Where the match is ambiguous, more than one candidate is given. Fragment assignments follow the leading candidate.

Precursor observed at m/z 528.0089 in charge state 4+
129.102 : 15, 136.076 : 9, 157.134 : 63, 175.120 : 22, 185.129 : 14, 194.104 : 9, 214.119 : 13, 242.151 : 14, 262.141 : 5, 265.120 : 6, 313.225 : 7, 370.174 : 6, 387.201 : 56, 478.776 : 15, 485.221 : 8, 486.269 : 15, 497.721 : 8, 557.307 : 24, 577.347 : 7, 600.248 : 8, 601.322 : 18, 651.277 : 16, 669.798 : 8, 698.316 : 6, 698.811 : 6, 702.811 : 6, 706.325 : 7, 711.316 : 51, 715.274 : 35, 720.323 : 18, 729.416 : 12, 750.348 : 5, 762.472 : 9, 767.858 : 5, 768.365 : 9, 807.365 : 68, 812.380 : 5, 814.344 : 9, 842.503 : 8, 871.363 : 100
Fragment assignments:
136.076 → imm(Y)
175.120 → y1
194.104 → y3++
370.174 → y3-NH3
387.201 → y3
486.269 → y4
557.307 → y5
669.798 → b14++
711.316 → b15-H2O++
720.323 → b15++
767.858 → b16-H2O++
768.365 → b16-H2O++ iso1
812.380 → b17++
Top candidate: AATAAHYENHGGTGTIAVPDR
Certainty: very likely, 90%
Mods: none | Formula: C89H137N29O31 | Cleavages seen: 6 of 20 | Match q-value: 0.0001 | Protein: TIGR04338 family metallohydrolase (Rv0185, O07429) | Protein positions: 88-108 | Species: Mycobacterium tuberculosis | Precursor neutral mass: 2108.006 Da
Looks chimeric with: AIGVDDYM(ox)R (2+, m/z 528.25): b2 185.129, b3 242.151, y3 485.221, y4 600.248, y5 715.274, y6 814.344, y7 871.363

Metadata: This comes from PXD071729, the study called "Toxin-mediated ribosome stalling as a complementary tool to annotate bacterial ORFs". Species sampled: Mycobacterium tuberculosis H37Rv. The proteins underwent trypsin digestion. The spectra were recorded on Orbitrap Eclipse.